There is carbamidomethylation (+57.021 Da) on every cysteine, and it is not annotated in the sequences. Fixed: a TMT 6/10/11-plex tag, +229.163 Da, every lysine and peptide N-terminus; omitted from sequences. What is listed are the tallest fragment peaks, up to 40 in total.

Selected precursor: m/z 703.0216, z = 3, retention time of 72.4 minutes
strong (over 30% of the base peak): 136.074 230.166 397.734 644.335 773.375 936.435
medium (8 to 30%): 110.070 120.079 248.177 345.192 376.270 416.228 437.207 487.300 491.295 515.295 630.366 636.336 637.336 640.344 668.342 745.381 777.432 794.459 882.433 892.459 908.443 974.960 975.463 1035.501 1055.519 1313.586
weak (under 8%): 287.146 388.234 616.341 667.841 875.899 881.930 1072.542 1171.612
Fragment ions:
* 376.270 = y1
* 491.295 = y2
* 794.459 = y4
* 397.734 = y4++
* 1072.542 = y6
* 1171.612 = y7
* 667.841 = y8++
* 881.930 = y12++
* 345.192 = b1
* 416.228 = b2
* 515.295 = b3
* 644.335 = b4
* 773.375 = b5
* 936.435 = b6
* 1035.501 = b7
* 1313.586 = b9
* 630.366 = y3-NH3
* 777.432 = y4-NH3
* 892.459 = y5-NH3
* 1055.519 = y6-NH3
* 388.234 = a2
* 487.300 = a3
* 616.341 = a4
* 745.381 = a5
* 908.443 = a6
* 120.079 = imm(F)
* 136.074 = imm(Y)
* 230.166 = intact tag
* 668.342 = y8++ M+1
* 882.433 = y12++ M+1
Interpretation: N[Deamidated]AVEEYVYDFRDK, probability 0.99
Modified residues: deamidation on N1 | Chemical formula: C90[13C]8H145N19[15N]2O30 | Mass error: -11.6 ppm | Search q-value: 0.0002 | Protein: Heat shock 70 kDa protein 4L (Hspa4l, P48722)

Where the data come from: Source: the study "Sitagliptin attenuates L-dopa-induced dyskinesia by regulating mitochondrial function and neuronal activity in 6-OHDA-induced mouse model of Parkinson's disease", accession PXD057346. Taxon: Mus musculus. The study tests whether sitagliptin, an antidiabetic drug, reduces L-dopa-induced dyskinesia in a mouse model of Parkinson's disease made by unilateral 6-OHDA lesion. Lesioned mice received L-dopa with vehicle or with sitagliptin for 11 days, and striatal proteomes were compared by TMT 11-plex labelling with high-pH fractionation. Recorded for this sample: run type: fraction series; material: striatum; mixed conditions: vehicle + L-dopa and sitagliptin + L-dopa; fraction: fraction 07. Protease for the digest: trypsin. Run on Orbitrap Exploris 240, fragmented with HCD.